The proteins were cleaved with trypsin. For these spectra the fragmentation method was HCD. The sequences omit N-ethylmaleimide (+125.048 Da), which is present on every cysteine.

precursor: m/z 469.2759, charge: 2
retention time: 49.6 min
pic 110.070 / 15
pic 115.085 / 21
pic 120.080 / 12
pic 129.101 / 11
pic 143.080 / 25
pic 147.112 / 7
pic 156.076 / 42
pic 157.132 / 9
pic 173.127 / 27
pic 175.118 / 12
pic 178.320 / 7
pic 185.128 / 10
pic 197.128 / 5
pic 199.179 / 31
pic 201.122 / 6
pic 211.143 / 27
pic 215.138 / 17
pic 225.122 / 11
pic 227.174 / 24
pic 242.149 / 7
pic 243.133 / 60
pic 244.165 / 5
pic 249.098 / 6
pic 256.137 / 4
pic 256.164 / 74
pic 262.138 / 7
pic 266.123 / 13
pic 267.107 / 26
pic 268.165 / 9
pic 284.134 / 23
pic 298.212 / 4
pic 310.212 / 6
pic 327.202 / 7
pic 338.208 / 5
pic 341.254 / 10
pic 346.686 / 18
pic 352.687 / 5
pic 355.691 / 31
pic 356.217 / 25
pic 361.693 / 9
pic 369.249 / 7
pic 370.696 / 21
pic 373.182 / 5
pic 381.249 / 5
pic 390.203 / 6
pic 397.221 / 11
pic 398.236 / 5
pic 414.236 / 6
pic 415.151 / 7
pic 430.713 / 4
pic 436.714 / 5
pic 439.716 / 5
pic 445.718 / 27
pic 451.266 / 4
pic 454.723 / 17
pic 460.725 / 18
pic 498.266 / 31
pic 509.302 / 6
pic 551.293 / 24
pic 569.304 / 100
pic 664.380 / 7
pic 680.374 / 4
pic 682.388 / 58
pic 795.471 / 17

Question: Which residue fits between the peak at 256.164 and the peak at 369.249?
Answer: The match is leucine or isoleucine (L/I): gap 113.085, residue mass 113.084.

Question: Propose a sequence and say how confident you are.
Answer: AALLATIQH
Match probability: 0.99

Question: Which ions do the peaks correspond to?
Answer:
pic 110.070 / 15 [imm(H)]
pic 115.085 / 21 [a2+]
pic 120.080 / 12 [unknown]
pic 129.101 / 11 [unknown]
pic 143.080 / 25 [b2+]
pic 147.112 / 7 [unknown]
pic 156.076 / 42 [y1+]
pic 157.132 / 9 [internal-AL-CO]
pic 173.127 / 27 [unknown]
pic 175.118 / 12 [unknown]
pic 178.320 / 7 [unknown]
pic 185.128 / 10 [internal-AL]
pic 197.128 / 5 [internal-TI-H2O]
pic 199.179 / 31 [internal-LL-CO]
pic 201.122 / 6 [unknown]
pic 211.143 / 27 [unknown]
pic 215.138 / 17 [internal-TI]
pic 225.122 / 11 [unknown]
pic 227.174 / 24 [internal-LL]
pic 242.149 / 7 [internal-IQ]
pic 243.133 / 60 [unknown]
pic 244.165 / 5 [unknown]
pic 249.098 / 6 [unknown]
pic 256.137 / 4 [unknown]
pic 256.164 / 74 [b3+]
pic 262.138 / 7 [unknown]
pic 266.123 / 13 [y2-H2O+]
pic 267.107 / 26 [y2-NH3+]
pic 268.165 / 9 [unknown]
pic 284.134 / 23 [y2+]
pic 298.212 / 4 [internal-ALL]
pic 310.212 / 6 [unknown]
pic 327.202 / 7 [unknown]
pic 338.208 / 5 [unknown]
pic 341.254 / 10 [a4+]
pic 346.686 / 18 [unknown]
pic 352.687 / 5 [unknown]
pic 355.691 / 31 [unknown]
pic 356.217 / 25 [unknown]
pic 361.693 / 9 [unknown]
pic 369.249 / 7 [b4+]
pic 370.696 / 21 [unknown]
pic 373.182 / 5 [unknown]
pic 381.249 / 5 [unknown]
pic 390.203 / 6 [unknown]
pic 397.221 / 11 [y3+]
pic 398.236 / 5 [y7++]
pic 414.236 / 6 [internal-ATIQ]
pic 415.151 / 7 [unknown]
pic 430.713 / 4 [unknown]
pic 436.714 / 5 [unknown]
pic 439.716 / 5 [unknown]
pic 445.718 / 27 [unknown]
pic 451.266 / 4 [unknown]
pic 454.723 / 17 [unknown]
pic 460.725 / 18 [unknown]
pic 498.266 / 31 [y4+]
pic 509.302 / 6 [unknown]
pic 551.293 / 24 [y5-H2O+]
pic 569.304 / 100 [y5+]
pic 664.380 / 7 [y6-H2O+]
pic 680.374 / 4 [unknown]
pic 682.388 / 58 [y6+]
pic 795.471 / 17 [y7+]